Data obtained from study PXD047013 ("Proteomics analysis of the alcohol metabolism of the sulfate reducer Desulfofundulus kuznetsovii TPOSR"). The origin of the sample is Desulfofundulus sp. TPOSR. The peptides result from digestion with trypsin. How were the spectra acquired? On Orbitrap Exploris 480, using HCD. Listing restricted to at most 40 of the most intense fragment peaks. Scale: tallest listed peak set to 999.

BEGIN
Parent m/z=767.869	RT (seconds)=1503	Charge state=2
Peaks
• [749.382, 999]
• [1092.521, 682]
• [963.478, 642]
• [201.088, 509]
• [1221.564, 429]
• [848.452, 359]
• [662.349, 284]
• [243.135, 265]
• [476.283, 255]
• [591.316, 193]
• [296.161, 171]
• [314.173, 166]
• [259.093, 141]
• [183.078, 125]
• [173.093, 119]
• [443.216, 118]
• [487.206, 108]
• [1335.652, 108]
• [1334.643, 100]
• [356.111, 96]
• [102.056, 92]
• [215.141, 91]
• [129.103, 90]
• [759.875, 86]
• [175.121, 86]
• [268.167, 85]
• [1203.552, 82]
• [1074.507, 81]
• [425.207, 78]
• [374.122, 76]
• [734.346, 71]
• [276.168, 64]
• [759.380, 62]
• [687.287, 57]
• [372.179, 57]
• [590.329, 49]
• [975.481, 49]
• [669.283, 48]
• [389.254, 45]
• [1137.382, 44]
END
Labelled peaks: 749.382 [y7], 1092.521 [y10], 963.478 [y9], 201.088 [b2], 1221.564 [y11], 848.452 [y8], 662.349 [y6], 243.135 [int LE], 476.283 [y4], 591.316 [y5], 296.161 [b3-H2O], 314.173 [b3], 259.093 [int EE], 183.078 [b2-H2O], 173.093 [a2], 443.216 [b4], 487.206 [int LEED], 1335.652 [y12+i], 1334.643 [y12], 356.111 [int EED-H2O], 102.056 [a1], 215.141 [int LT], 175.121 [y1], 1203.552 [y11-H2O], 1074.507 [y10-H2O], 425.207 [b4-H2O], 374.122 [int EED], 276.168 [y2], 687.287 [b6], 372.179 [int LEE], 389.254 [y3]
Possible peptides:
1) EALEEDVSADSLTR	99%
Elemental formula: C62H103N17O28
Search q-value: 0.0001
Measured neutral mass: 1533.723 Da